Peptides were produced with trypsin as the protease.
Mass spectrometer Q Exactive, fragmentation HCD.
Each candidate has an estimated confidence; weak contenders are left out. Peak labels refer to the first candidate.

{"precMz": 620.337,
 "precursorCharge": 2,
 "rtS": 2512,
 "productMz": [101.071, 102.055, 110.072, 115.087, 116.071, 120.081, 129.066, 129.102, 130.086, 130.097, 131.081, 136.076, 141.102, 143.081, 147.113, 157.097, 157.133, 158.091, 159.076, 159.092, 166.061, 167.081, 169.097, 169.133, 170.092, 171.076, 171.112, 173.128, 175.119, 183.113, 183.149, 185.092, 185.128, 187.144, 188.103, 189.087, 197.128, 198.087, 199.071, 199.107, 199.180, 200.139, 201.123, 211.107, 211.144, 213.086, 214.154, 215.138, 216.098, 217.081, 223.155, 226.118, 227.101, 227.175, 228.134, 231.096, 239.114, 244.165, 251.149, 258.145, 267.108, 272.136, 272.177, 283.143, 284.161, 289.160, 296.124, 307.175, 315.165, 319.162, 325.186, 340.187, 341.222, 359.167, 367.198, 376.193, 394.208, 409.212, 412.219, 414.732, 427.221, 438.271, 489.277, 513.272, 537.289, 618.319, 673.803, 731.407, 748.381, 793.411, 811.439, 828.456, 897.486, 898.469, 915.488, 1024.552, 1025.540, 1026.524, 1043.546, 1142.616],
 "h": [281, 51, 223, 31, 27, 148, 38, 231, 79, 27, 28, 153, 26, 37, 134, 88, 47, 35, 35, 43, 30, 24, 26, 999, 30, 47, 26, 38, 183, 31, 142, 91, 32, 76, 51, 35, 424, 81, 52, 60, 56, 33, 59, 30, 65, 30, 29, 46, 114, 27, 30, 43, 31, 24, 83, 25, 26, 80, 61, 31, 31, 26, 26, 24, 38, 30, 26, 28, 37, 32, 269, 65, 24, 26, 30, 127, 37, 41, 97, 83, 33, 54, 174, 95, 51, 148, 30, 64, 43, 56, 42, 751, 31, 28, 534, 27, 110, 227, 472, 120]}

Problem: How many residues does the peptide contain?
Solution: Residues: 11.

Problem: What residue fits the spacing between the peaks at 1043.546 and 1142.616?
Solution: The residue matching the gap of 99.070 is valine (V), residue mass 99.068.

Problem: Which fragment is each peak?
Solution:
ion	m/z
y1	175.12
y2	289.16
y3	376.19
y4	489.28
y5	618.32
y6	731.41
y7	828.46
y7++	414.73
y8	915.49
y9	1043.55
y10	1142.62
b2	197.13
b3	325.19
b4	412.22
y1-NH3	158.09
y2-NH3	272.14
y3-NH3	359.17
y8-NH3	898.47
y9-H2O	1025.54
y9-NH3	1026.52
y9-H2O++	513.27
b3-H2O	307.18
b4-H2O	394.21
a2	169.13
internal SP-CO	157.10
internal SP-H2O	167.08
internal IS-CO	173.13
internal IS-H2O	183.11
internal PI-CO	183.15
internal SP	185.09
internal QS-CO	188.10
internal QS-H2O	198.09
internal VQ-CO	200.14
internal IS	201.12
internal PI	211.14
internal QS	216.10
internal VQ	228.13
internal VQS	315.17
internal PIE	340.19
internal SPIE	427.22
imm Q	101.07
imm E	102.06

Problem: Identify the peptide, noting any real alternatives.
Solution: PVQSPIEISNR - 99%

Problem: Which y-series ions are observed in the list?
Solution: y1, y2, y3, y4, y5, y6, y7, y8, y9 and y10.

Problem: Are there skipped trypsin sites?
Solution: No, none.

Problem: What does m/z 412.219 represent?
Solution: The peak at m/z 412.219 is b4: the first 4 residues (PVQS), charge 1+.